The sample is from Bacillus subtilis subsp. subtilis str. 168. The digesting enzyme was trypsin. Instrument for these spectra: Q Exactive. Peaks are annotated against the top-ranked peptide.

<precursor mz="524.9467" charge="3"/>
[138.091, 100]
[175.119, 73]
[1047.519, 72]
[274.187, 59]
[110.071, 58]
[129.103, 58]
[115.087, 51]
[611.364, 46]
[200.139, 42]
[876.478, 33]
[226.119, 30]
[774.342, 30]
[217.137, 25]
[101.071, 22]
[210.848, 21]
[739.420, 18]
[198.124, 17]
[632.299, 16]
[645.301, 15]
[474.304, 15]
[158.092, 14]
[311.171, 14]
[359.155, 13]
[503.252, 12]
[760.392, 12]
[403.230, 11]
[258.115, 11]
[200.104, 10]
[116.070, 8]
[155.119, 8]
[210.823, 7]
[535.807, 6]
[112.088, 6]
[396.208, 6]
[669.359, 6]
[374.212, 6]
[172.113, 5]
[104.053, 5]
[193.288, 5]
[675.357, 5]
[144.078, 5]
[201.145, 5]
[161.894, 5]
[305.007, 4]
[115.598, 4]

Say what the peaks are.
y1 175.12
y4 474.30
y5 611.36
y6 739.42
y7 876.48
b2 226.12
y1-NH3 158.09
a2 198.12
QTE internal 359.16
immonium Q 101.07
immonium H 110.07
immonium R-NH3 112.09

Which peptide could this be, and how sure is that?
1. PQTEQIHQHSVLR (99%)

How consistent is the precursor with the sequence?
Error in ppm: +0.9 (calculated m/z 524.9462).

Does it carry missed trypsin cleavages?
There are none.